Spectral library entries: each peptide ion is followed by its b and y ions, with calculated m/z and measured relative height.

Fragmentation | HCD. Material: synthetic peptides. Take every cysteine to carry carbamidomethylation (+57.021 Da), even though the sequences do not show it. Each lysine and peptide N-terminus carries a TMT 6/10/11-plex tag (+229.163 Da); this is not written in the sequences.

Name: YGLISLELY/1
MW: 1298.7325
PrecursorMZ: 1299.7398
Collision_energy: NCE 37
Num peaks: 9
295.165 2 y2
393.234 26 b1
450.255 68 b2
563.339 100 b3
676.423 46 b4
763.455 55 b5
876.539 16 b6
1005.582 26 b7
1118.666 2 b8

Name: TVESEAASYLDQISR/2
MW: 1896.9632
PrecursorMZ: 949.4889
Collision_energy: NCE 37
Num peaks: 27
175.119 24 y1
262.151 8 y2
331.218 43 b1
375.235 6 y3
430.286 23 b2
503.294 100 y4
559.329 35 b3
618.321 7 y5
646.361 14 b4
731.405 6 y6
775.404 30 b5
846.441 28 b6
894.468 6 y7
917.478 25 b7
981.500 12 y8
1004.510 22 b8
1052.537 12 y9
1123.574 24 y10
1167.573 7 b9
1252.617 9 y11
1280.657 5 b10
1339.649 22 y12
1395.684 22 b11
1468.691 18 y13
1523.743 4 b12
1567.760 15 y14
1723.859 5 b14

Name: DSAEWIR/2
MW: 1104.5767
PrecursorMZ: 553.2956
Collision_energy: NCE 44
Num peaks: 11
175.119 100 y1
288.203 10 y2
345.197 38 b1
432.229 25 b2
474.282 19 y3
503.266 41 b3
603.325 3 y4
632.309 86 b4
674.362 4 y5
761.394 25 y6
818.388 9 b5

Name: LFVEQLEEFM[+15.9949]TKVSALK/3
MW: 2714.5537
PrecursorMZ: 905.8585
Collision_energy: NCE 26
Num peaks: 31
343.254 100 b1
376.276 86 y1
489.360 43 y2
490.323 43 b2
552.381 57 y6^2
560.397 29 y3
589.391 71 b3
602.905 43 y7^2
647.429 86 y4
676.423 29 y8^2
718.434 57 b4
746.497 57 y5
749.957 43 y9^2
814.478 57 y10^2
846.492 43 b5
879.000 14 y11^2
935.542 29 y12^2
959.576 29 b6
985.539 57 b12^2
999.571 57 y13^2
1035.073 57 b13^2
1064.092 57 y14^2
1078.589 29 b14^2
1088.619 43 b7
1113.626 57 y15^2
1114.108 57 b15^2
1170.650 43 b16^2
1187.161 86 y16^2
1204.803 14 y7
1217.661 43 b8
1364.730 29 b9

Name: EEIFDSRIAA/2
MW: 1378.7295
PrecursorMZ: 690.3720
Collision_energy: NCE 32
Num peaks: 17
161.092 3 y2
274.176 1 y3
359.213 8 b1
430.277 1 y4
488.255 10 b2
517.309 100 y5
553.788 20 b7^2
601.339 9 b3
610.330 4 b8^2
632.336 3 y6
645.848 9 b9^2
748.408 6 b4
779.405 4 y7
863.435 68 b5
892.489 5 y8
950.467 2 b6
1021.531 4 y9

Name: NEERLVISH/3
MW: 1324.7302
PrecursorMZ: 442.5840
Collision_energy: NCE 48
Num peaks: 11
156.077 100 y1
243.109 19 y2
344.213 28 b1
379.703 71 b4^2
436.245 7 b5^2
473.256 37 b2
485.780 4 b6^2
602.298 29 b3
758.399 3 b4
871.484 2 b5
970.552 2 b6

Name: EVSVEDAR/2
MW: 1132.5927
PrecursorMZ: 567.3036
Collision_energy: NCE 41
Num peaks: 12
175.119 20 y1
246.156 100 y2
359.213 21 b1
361.183 5 y3
458.281 12 b2
545.313 19 b3
589.294 1 y5
644.382 10 b4
676.326 3 y6
773.424 8 b5
775.394 7 y7
888.451 28 b6

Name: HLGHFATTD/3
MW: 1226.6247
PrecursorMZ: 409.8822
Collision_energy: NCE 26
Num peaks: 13
134.045 62 y1
184.118 3 b1^2
235.092 27 y2
269.171 3 b3^2
337.700 58 b4^2
367.229 10 b1
411.235 86 b5^2
446.753 100 b6^2
497.277 28 b7^2
537.335 8 b3
547.801 5 b8^2
674.394 15 b4
821.462 1 b5